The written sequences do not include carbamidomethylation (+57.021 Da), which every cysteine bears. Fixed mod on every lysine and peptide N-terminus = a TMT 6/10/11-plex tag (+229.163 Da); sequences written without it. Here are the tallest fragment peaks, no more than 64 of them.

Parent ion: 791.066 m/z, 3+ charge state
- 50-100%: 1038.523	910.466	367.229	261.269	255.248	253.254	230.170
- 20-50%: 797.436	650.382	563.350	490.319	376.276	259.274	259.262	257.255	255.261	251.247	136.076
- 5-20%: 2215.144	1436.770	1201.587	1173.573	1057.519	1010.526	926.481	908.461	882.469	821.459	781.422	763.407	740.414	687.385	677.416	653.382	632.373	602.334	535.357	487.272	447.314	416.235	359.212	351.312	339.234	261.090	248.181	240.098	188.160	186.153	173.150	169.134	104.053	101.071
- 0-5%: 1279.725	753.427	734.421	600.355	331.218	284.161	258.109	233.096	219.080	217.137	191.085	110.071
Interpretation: HPVSMEQYLMEGSYNK (confident)
PTMs: only the fixed ones; Elemental formula: C99[13C]8H165N23[15N]2O31S2; Matched intensity: 54%; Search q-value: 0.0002; Protein's organism: Mytilus galloprovincialis; Observed mass: 2370.176 Da; Stretches of unproven order: P2-V3
Fragment ions:
y1: 376.276
y2: 490.319
y3: 653.382
y4: 740.414
y5: 797.436
y6: 926.481
y7: 1057.519
b1: 367.229
b3: 563.350
b4: 650.382
b5: 781.422
b6: 910.466
b7: 1038.523
b8: 1201.587
y6-H2O: 908.461
b4-H2O: 632.373
b5-H2O: 763.407
a1: 339.234
a3: 535.357
a5: 753.427
a6: 882.469
a7: 1010.526
internal SM-CO: 191.085
internal SM: 219.080
internal ME-CO: 233.096
internal EQ-H2O: 240.098
internal EQ: 258.109
internal ME: 261.090
internal PVS: 284.161
imm(Q): 101.071
imm(M): 104.053
imm(H): 110.071
imm(Y): 136.076
intact tag: 230.170

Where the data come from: Organism of origin: Mytilus galloprovincialis. Conditions of this sample: material: oocytes; multiplexed conditions: seawater control, DMSO 1.5 M, ethylene glycol 1.5 M, each cryoprotectant with flash freezing or monitored slow freezing; fraction: 5. Cleaved with trypsin. Source instrument: LTQ Orbitrap Elite.